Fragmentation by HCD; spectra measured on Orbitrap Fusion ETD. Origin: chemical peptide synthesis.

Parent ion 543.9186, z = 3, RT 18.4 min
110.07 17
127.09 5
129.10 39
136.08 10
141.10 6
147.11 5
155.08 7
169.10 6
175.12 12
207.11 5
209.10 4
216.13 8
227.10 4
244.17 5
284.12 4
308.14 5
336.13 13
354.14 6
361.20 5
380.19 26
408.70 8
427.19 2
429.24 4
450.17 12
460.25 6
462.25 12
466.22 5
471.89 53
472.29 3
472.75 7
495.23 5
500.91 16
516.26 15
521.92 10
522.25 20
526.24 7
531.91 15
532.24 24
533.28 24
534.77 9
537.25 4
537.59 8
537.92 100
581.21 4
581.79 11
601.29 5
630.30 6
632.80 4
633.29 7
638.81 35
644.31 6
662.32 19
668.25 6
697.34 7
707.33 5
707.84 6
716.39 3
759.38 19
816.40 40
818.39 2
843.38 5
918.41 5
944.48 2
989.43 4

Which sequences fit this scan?
1. ESHNMSKGPEATWR | 99%

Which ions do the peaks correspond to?
precursor-18^3 (537.92), y12^3 (471.89), y7 (816.40), y11^2 (638.81), y6^2 (380.19), y4 (533.28), y6 (759.38), y5 (662.32), imm. H (110.07), y13^3 (500.91), y9^2 (516.26), b3-18 (336.13), y3 (462.25), b4-18 (450.17), y1 (175.12), y10^2 (581.79), internal SK (216.13), y7^2 (408.70), internal GP (155.08), y8^2 (472.75), y5-18 (644.31), y11-17^2 (630.30), b6-18 (668.25), b3 (354.14), y12^2+i (707.84), y12^2 (707.33), internal GP-28 (127.09), y2 (361.20), b5-18 (581.21), internal PE (227.10), internal GPE (284.12), b8-18^2 (427.19)